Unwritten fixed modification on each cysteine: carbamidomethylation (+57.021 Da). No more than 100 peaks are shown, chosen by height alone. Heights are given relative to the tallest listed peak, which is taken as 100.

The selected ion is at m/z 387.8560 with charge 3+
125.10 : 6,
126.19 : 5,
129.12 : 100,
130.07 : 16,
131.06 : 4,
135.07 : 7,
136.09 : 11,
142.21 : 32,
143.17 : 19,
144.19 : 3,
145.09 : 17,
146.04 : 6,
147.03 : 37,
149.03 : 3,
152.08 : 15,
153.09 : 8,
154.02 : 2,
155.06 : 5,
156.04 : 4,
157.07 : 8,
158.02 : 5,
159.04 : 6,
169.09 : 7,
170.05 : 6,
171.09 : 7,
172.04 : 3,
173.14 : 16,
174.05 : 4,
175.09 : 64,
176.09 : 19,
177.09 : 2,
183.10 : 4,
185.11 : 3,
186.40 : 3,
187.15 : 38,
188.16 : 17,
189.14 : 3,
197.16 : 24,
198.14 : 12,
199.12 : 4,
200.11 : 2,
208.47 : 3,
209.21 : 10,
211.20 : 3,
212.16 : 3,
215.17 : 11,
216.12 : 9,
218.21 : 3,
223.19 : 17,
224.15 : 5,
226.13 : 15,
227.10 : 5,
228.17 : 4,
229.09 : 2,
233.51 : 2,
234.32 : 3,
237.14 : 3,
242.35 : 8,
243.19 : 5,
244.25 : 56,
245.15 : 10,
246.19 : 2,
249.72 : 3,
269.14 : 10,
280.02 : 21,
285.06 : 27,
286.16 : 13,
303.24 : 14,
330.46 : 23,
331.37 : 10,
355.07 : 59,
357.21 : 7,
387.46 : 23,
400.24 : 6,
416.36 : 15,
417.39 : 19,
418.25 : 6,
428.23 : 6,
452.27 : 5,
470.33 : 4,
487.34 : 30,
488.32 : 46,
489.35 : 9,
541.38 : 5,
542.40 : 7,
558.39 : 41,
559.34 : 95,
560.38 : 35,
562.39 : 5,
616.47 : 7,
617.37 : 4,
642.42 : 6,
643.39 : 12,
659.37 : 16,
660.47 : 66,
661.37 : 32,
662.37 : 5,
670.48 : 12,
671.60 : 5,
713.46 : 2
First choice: GASYAVEEAHK (80%)
Precursor neutral mass: 1160.546 Da
Peaks accounted for:
mz,ion
129.12,b2+ or y1-H2O+
136.09,immonium Y
147.03,y1+
355.07,y3+

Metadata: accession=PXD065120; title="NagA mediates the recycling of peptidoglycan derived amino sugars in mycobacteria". Organism of origin: Mycolicibacterium smegmatis. Recorded for this sample: material: whole cells; medium: Middlebrook 7H9; time: mid-exponential phase (OD600 0.8); genotype: nagA deletion mutant. The protein sample was treated with trypsin for digestion. Acquisition was done on Orbitrap Fusion. Fragment m/z values are accurate only to about 0.5.